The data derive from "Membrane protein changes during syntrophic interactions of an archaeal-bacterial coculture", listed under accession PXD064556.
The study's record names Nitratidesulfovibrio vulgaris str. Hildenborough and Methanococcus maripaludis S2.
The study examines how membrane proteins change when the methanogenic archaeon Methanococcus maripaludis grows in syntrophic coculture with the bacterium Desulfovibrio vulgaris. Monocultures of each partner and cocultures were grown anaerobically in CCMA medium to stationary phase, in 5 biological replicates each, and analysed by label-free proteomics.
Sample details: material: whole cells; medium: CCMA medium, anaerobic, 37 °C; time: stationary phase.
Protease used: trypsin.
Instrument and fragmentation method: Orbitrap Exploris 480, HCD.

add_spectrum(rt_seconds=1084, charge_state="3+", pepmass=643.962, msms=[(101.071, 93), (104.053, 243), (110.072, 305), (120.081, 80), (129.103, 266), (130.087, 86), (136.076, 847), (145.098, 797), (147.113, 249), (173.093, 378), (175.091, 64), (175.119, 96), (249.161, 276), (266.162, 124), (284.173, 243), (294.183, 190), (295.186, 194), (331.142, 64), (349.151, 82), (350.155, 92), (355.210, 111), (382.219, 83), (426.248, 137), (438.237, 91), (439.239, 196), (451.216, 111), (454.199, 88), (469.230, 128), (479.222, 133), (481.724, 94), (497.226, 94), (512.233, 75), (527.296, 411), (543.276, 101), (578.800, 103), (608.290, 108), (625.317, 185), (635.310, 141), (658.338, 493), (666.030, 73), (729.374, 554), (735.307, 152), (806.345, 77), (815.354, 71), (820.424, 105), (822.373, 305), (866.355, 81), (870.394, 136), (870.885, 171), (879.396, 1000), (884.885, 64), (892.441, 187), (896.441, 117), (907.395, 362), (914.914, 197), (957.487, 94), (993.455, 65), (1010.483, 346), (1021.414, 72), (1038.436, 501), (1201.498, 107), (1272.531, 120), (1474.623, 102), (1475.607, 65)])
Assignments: 147.113 (y1), 284.173 (y2), 355.210 (y3), 426.248 (y4), 527.296 (y5), 658.338 (y6), 729.374 (y7), 892.441 (y8), 822.373 (y14^2+), 879.396 (y15^2+), 914.914 (y16^2+), 173.093 (b2), 907.395 (b8), 454.199 (b8^2+), 1038.436 (b9), 1201.498 (b10), 1272.531 (b11), 129.103 (y1-H2O), 130.087 (y1-NH3), 266.162 (y2-H2O), 870.394 (y15-H2O^2+), 870.885 (y15-NH3^2+), 1021.414 (b9-NH3), 145.098 (a2), 104.053 (imm M), 110.072 (imm H), 136.076 (imm Y)
Ranked matches:
* TANGERYDMYAMTAAHK, probability 0.99
Calculated monoisotopic mass: 1928.8509 Da
Bonds covered: 12 of 16
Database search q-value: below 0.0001
Source protein: Probable endolytic peptidoglycan transglycosylase RlpA (rlpA, Q72F18)
Organism: Nitratidesulfovibrio vulgaris
Measured neutral mass: 1928.864 Da